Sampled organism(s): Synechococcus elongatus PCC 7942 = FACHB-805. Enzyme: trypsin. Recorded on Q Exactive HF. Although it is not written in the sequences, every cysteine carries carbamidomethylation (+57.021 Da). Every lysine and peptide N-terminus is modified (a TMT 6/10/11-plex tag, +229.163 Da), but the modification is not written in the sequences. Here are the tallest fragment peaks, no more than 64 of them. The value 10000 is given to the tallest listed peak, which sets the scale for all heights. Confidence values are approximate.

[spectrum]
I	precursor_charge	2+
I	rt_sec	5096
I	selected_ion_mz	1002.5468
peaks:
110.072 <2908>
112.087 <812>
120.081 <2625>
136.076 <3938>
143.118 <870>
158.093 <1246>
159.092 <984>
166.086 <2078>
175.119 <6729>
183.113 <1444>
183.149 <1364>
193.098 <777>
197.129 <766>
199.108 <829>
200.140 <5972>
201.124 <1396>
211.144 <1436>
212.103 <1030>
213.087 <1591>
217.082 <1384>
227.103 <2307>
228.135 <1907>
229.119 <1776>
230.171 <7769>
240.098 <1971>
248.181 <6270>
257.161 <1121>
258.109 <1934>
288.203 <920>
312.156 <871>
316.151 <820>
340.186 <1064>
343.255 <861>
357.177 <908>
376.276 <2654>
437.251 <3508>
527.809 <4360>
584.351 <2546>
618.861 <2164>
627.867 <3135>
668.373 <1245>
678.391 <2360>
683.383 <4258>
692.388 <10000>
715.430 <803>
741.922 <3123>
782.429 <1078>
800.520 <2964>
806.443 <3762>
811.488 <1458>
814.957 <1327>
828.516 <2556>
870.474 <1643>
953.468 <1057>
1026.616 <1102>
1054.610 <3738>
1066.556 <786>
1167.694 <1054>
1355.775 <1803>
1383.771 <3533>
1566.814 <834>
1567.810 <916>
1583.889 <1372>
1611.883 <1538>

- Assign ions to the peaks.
  imm(R-NH3) (112.087) | imm(F) (120.081) | y1+ (166.086) | cleaved tag (230.171) | int. SEV (316.151) | int. IPE (340.186) | b1+ (343.255) | int. VEQ (357.177) | b7++ (527.809) | b8++ (584.351) | b9-H2O++ (618.861) | b9++ (627.867) | b10-H2O++ (683.383) | b10++ (692.388) | b4+ (715.430) | b11++ (741.922) | a5+ (800.520) | b12++ (806.443) | b5-NH3+ (811.488) | b5+ (828.516) | b13++ (870.474) | a7+ (1026.616) | b7+ (1054.610) | b8+ (1167.694) | a10+ (1355.775) | b10+ (1383.771) | a12+ (1583.889) | b12+ (1611.883)

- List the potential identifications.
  {"LRESIPEISEVEQVF": "99%"}

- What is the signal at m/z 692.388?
  At m/z 692.388: b10++, corresponding to the first 10 residues (LRESIPEISE), charge 2+.

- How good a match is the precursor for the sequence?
  The calculated value is m/z 1002.5462, and the resulting error is +0.6 ppm.

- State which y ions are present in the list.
  y1.